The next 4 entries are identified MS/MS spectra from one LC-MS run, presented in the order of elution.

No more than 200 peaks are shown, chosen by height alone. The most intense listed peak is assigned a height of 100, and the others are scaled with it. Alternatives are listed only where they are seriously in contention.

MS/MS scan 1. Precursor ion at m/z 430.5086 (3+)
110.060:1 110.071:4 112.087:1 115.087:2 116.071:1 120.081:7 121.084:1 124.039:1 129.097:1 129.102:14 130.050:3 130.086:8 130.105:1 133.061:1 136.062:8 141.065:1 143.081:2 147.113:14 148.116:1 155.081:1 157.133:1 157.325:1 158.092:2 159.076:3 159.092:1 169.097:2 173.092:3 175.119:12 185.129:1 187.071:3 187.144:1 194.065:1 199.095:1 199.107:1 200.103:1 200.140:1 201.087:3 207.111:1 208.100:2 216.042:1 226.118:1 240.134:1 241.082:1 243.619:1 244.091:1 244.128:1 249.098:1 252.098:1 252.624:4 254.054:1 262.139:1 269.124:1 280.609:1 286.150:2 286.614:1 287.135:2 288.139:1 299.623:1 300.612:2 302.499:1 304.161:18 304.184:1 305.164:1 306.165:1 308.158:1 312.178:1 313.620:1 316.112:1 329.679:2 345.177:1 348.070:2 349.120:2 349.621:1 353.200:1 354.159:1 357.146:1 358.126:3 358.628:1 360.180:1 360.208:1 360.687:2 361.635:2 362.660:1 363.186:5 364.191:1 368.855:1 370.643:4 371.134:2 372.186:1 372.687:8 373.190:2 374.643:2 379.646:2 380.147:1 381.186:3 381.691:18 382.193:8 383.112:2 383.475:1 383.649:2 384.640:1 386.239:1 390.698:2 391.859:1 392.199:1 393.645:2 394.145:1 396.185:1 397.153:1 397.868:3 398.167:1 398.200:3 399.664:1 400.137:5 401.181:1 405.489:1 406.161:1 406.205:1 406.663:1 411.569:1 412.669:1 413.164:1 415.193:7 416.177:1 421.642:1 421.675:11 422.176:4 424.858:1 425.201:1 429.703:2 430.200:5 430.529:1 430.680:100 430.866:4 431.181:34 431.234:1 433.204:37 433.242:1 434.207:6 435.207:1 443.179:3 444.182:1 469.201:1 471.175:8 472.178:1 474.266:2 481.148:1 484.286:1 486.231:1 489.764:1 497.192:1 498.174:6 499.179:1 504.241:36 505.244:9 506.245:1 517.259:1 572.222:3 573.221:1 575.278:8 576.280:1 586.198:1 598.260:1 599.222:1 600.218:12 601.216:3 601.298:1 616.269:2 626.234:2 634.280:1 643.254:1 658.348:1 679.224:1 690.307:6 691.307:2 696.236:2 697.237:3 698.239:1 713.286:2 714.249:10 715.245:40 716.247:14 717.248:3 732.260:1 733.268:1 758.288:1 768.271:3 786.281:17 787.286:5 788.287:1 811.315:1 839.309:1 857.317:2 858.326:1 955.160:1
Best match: Y[Phospho]RAEDAAEER
Assignment confidence: 0.99
Intensity explained: 45%
Organism: Pseudomonas aeruginosa
Peak annotations:
| m/z | ion |
|---|---|
| 112.087 | immonium R-NH3 |
| 115.087 | internal-AA-CO |
| 143.081 | internal-AA |
| 158.092 | y1-NH3 |
| 159.076 | internal-DA-CO |
| 173.092 | internal-AE-CO |
| 175.119 | y1 |
| 187.071 | internal-DA |
| 201.087 | internal-AE |
| 208.100 | y3-H2O²⁺ |
| 216.042 | a1 |
| 243.619 | y4-H2O²⁺ |
| 252.624 | y4²⁺ |
| 286.150 | y2-H2O |
| 287.135 | y2-NH3 |
| 288.139 | y2-NH3+i |
| 300.612 | b4²⁺ |
| 304.161 | y2 |
| 305.164 | y2+i |
| 316.112 | internal-AED |
| 349.120 | b5-H2O²⁺ |
| 349.621 | b5-H2O²⁺+i |
| 358.126 | b5²⁺ |
| 358.628 | b5²⁺+i |
| 383.112 | b2-NH3 |
| 384.640 | b6-H2O²⁺ |
| 393.645 | b6²⁺ |
| 394.145 | b6²⁺+i |
| 400.137 | b2 |
| 415.193 | y3-H2O |
| 416.177 | y3-NH3 |
| 433.204 | y3 |
| 434.207 | y3+i |
| 435.207 | y3+2i |
| 443.179 | a3 |
| 444.182 | a3+i |
| 471.175 | b3 |
| 472.178 | b3+i |
| 486.231 | y4-H2O |
| 504.241 | y4 |
| 505.244 | y4+i |
| 506.245 | y4+2i |
| 572.222 | a4 |
| 573.221 | a4+i |
| 575.278 | y5 |
| 576.280 | y5+i |
| 600.218 | b4 |
| 601.216 | b4+i |
| 690.307 | y6 |
| 691.307 | y6+i |
| 697.237 | b5-H2O |
| 698.239 | b5-H2O+i |
| 715.245 | b5 |
| 716.247 | b5+i |
| 717.248 | b5+2i |
| 758.288 | a6 |
| 768.271 | b6-H2O |
| 786.281 | b6 |
| 787.286 | b6+i |
| 788.287 | b6+2i |
| 839.309 | b7-H2O |
| 857.317 | b7 |
| 858.326 | b7+i |

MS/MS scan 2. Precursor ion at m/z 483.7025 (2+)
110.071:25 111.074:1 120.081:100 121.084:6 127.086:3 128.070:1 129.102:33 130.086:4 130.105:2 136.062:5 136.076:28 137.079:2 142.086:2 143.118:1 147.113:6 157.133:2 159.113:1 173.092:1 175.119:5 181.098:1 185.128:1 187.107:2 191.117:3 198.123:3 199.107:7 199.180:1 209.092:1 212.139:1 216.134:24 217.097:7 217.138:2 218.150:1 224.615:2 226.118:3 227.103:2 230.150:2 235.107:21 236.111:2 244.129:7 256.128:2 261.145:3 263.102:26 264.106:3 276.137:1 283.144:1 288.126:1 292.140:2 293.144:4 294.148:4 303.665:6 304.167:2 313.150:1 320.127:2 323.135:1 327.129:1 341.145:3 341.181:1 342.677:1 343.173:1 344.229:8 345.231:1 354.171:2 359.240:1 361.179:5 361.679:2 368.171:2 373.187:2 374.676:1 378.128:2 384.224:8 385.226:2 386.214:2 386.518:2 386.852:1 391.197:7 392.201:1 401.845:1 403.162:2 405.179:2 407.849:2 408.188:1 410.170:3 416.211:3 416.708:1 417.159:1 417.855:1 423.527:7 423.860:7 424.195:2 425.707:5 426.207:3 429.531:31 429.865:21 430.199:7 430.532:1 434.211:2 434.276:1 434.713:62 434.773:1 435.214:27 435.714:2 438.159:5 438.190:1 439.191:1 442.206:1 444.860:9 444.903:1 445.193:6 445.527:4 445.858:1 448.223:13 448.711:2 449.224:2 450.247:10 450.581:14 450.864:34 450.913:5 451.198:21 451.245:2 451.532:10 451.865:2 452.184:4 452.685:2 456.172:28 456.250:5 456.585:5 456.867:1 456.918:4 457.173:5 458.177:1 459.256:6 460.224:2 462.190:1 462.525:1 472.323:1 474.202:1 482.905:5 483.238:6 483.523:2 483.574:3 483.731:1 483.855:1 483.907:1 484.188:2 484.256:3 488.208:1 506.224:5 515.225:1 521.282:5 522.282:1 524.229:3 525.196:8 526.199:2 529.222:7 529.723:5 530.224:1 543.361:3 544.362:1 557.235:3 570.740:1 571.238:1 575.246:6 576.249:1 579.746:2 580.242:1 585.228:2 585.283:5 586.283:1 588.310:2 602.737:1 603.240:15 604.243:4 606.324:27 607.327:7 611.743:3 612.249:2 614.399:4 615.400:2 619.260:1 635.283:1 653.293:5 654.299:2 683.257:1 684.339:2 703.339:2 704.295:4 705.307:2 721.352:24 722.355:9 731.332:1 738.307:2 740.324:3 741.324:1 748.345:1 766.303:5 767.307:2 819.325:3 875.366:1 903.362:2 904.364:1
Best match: FDFDKS[Phospho]K
Assignment confidence: 0.99
Intensity explained: 43%
Organism: Pseudomonas aeruginosa
Peak annotations:
| m/z | ion |
|---|---|
| 120.081 | immonium F |
| 121.084 | immonium F+i |
| 129.102 | y1-H2O |
| 130.086 | y1-NH3 |
| 130.105 | y1-H2O+i |
| 147.113 | y1 |
| 216.134 | y2-H3PO4 |
| 217.138 | y2-H3PO4+i |
| 235.107 | a2 |
| 236.111 | a2+i |
| 263.102 | b2 |
| 264.106 | b2+i |
| 303.665 | y5-H3PO4²⁺ |
| 304.167 | y5-H3PO4²⁺+i |
| 344.229 | y3-H3PO4 |
| 345.231 | y3-H3PO4+i |
| 361.179 | y6-H3PO4²⁺ |
| 361.679 | y6-H3PO4²⁺+i |
| 378.128 | internal-DFD |
| 391.197 | internal-FDK |
| 392.201 | internal-FDK+i |
| 410.170 | b3 |
| 424.195 | y3-H2O |
| 434.713 | prec-H3PO4²⁺ |
| 435.214 | prec-H3PO4²⁺+i |
| 435.714 | prec-H3PO4²⁺+2i |
| 442.206 | y3 |
| 459.256 | y4-H3PO4 |
| 506.224 | internal-DFDK |
| 525.196 | b4 |
| 526.199 | b4+i |
| 557.235 | y4 |
| 606.324 | y5-H3PO4 |
| 607.327 | y5-H3PO4+i |
| 635.283 | b5-H2O |
| 653.293 | b5 |
| 654.299 | b5+i |
| 704.295 | y5 |
| 721.352 | y6-H3PO4 |
| 722.355 | y6-H3PO4+i |
| 819.325 | y6 |

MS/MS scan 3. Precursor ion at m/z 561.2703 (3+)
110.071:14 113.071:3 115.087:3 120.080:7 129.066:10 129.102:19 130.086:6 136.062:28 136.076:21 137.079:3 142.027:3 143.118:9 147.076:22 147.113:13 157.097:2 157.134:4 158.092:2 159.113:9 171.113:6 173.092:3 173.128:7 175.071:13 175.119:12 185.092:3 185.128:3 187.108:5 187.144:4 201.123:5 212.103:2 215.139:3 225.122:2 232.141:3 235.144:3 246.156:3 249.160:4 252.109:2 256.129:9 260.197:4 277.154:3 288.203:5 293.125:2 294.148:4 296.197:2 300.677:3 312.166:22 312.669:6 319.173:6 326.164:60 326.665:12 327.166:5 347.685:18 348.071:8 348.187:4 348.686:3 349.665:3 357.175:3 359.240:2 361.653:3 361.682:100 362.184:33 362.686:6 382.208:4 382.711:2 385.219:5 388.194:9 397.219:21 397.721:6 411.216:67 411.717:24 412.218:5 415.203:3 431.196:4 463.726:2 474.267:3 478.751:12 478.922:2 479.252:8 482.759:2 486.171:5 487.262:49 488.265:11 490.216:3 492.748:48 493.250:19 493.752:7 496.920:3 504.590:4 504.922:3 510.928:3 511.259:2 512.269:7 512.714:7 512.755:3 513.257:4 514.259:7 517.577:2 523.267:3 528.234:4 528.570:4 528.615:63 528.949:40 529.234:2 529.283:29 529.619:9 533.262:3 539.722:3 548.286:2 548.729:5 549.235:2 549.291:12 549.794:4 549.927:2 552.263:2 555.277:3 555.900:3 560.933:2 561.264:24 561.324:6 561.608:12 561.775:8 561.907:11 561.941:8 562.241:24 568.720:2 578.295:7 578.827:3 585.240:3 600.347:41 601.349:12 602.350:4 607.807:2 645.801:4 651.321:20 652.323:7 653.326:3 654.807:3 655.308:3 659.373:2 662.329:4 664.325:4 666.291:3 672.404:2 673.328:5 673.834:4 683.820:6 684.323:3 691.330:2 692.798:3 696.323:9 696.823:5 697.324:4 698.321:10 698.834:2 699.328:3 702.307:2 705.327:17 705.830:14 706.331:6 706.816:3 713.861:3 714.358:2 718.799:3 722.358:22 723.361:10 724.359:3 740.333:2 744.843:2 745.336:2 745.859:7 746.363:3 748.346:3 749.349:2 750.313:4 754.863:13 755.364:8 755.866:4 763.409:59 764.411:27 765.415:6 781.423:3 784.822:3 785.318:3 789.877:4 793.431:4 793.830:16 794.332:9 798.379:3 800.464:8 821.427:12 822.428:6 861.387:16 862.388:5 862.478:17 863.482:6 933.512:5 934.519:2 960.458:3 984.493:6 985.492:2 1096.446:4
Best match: LRDEHAVYLVS[Phospho]SGR
Assignment confidence: 0.95
Intensity explained: 60%
Organism: Pseudomonas aeruginosa
Peak annotations:
| m/z | ion |
|---|---|
| 110.071 | immonium H |
| 136.076 | immonium Y |
| 137.079 | immonium Y+i |
| 143.118 | internal-AV-CO |
| 158.092 | y1-NH3 |
| 171.113 | internal-AV |
| 175.119 | y1 |
| 232.141 | y2 |
| 249.160 | internal-YL-CO |
| 277.154 | internal-YL |
| 293.125 | y5²⁺ |
| 300.677 | y6-H3PO4²⁺ |
| 319.173 | y3 |
| 326.164 | b5²⁺ |
| 326.665 | b5²⁺+i |
| 327.166 | b5²⁺+2i |
| 349.665 | y6²⁺ |
| 361.682 | b6²⁺ |
| 362.184 | b6²⁺+i |
| 362.686 | b6²⁺+2i |
| 382.208 | y7-H3PO4²⁺ |
| 382.711 | y7-H3PO4²⁺+i |
| 385.219 | b3 |
| 388.194 | y4-H3PO4 |
| 411.216 | b7²⁺ |
| 411.717 | b7²⁺+i |
| 412.218 | b7²⁺+2i |
| 431.196 | y7²⁺ |
| 486.171 | y4 |
| 487.262 | y5-H3PO4 |
| 488.265 | y5-H3PO4+i |
| 492.748 | b8²⁺ |
| 493.250 | b8²⁺+i |
| 493.752 | b8²⁺+2i |
| 514.259 | b4 |
| 528.615 | prec-H3PO4³⁺ |
| 528.949 | prec-H3PO4³⁺+i |
| 529.283 | prec-H3PO4³⁺+2i |
| 529.619 | prec-H3PO4³⁺+3i |
| 549.291 | b9²⁺ |
| 549.794 | b9²⁺+i |
| 585.240 | y5 |
| 600.347 | y6-H3PO4 |
| 601.349 | y6-H3PO4+i |
| 602.350 | y6-H3PO4+2i |
| 651.321 | b5 |
| 652.323 | b5+i |
| 653.326 | b5+2i |
| 698.321 | y6 |
| 699.328 | y6+i |
| 705.327 | b6-NH3 |
| 706.331 | b6-NH3+i |
| 706.816 | y12²⁺ |
| 722.358 | b6 |
| 723.361 | b6+i |
| 724.359 | b6+2i |
| 763.409 | y7-H3PO4 |
| 764.411 | y7-H3PO4+i |
| 765.415 | y7-H3PO4+2i |
| 793.431 | a7 |
| 821.427 | b7 |
| 822.428 | b7+i |
| 861.387 | y7 |
| 862.388 | y7+i |
| 862.478 | y8-H3PO4 |
| 863.482 | y8-H3PO4+i |
| 933.512 | y9-H3PO4 |
| 934.519 | y9-H3PO4+i |
| 960.458 | y8 |
| 984.493 | b8 |
| 985.492 | b8+i |

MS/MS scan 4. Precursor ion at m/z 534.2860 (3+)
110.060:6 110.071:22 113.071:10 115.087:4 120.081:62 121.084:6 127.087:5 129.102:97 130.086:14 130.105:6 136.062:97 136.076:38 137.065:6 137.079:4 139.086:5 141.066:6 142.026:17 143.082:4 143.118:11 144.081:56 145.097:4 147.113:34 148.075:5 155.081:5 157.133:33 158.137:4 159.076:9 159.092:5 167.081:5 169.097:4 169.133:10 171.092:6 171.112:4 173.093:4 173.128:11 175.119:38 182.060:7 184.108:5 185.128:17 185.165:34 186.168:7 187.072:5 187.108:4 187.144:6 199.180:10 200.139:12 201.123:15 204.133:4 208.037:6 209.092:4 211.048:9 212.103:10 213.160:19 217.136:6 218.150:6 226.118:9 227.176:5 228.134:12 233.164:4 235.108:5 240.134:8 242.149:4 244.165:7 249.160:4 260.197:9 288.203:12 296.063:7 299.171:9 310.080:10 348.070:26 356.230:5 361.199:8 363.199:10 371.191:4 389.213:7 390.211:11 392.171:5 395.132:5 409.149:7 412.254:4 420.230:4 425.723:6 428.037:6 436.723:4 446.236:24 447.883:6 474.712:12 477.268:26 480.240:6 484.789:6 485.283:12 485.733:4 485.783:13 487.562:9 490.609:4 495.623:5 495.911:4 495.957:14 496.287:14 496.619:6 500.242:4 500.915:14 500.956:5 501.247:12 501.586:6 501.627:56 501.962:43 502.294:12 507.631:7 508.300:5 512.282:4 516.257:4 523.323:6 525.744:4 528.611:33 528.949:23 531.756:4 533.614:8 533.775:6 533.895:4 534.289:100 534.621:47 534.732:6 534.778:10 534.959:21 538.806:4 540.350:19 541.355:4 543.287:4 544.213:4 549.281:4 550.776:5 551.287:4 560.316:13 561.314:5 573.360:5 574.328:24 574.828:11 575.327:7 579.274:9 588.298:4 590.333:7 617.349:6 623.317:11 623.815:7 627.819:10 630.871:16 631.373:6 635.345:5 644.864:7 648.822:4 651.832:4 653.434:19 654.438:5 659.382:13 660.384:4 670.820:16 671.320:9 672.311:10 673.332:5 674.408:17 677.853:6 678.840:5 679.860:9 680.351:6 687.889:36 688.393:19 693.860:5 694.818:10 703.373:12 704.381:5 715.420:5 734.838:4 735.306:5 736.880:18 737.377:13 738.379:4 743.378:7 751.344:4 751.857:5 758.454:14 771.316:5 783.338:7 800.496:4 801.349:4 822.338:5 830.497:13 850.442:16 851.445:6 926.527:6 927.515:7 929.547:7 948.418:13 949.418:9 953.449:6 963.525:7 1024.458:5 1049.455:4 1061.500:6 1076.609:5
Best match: KNIALIFEKT[Phospho]STR
Assignment confidence: 0.90
Intensity explained: 38%
Organism: Pseudomonas aeruginosa
Peak annotations:
| m/z | ion |
|---|---|
| 113.071 | b2-H2O²⁺ |
| 120.081 | immonium F |
| 121.084 | immonium F+i |
| 175.119 | y1 |
| 226.118 | b2-NH3 |
| 299.171 | internal-NIA |
| 356.230 | b3 |
| 363.199 | y3 |
| 392.171 | y6-H2O²⁺ |
| 412.254 | internal-NIAL |
| 425.723 | y7-H3PO4²⁺ |
| 446.236 | y4-H3PO4 |
| 474.712 | y7²⁺ |
| 501.627 | prec-H3PO4³⁺ |
| 501.962 | prec-H3PO4³⁺+i |
| 502.294 | prec-H3PO4³⁺+2i |
| 523.323 | b5-NH3 |
| 528.611 | prec-NH3³⁺ |
| 528.949 | prec-NH3³⁺+i |
| 534.289 | prec³⁺ |
| 534.621 | prec³⁺+i |
| 534.959 | prec³⁺+2i |
| 538.806 | y9-H3PO4²⁺ |
| 540.350 | b5 |
| 541.355 | b5+i |
| 544.213 | y4 |
| 574.328 | y5-H3PO4 |
| 575.327 | y5-H3PO4+i |
| 623.317 | y10²⁺ |
| 623.815 | y10²⁺+i |
| 630.871 | y11-H3PO4²⁺ |
| 631.373 | y11-H3PO4²⁺+i |
| 653.434 | b6 |
| 654.438 | b6+i |
| 672.311 | y5 |
| 679.860 | y11²⁺ |
| 687.889 | y12-H3PO4²⁺ |
| 688.393 | y12-H3PO4²⁺+i |
| 703.373 | y6-H3PO4 |
| 704.381 | y6-H3PO4+i |
| 736.880 | y12²⁺ |
| 737.377 | y12²⁺+i |
| 783.338 | y6-H2O |
| 800.496 | b7 |
| 801.349 | y6 |
| 850.442 | y7-H3PO4 |
| 851.445 | y7-H3PO4+i |
| 929.547 | b8 |
| 948.418 | y7 |
| 949.418 | y7+i |
| 963.525 | y8-H3PO4 |
| 1061.500 | y8 |
| 1076.609 | y9-H3PO4 |

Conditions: Source species: Pseudomonas aeruginosa PAO1. Sample details: strain: PAO1; genotype: overexpression of pfkA-pfkB-pfpC (KKP) from pHERD20T; treatment: L-arabinose induction; medium: LB with ampicillin. Digest: trypsin. Instrument and fragmentation method: Q Exactive HF, HCD.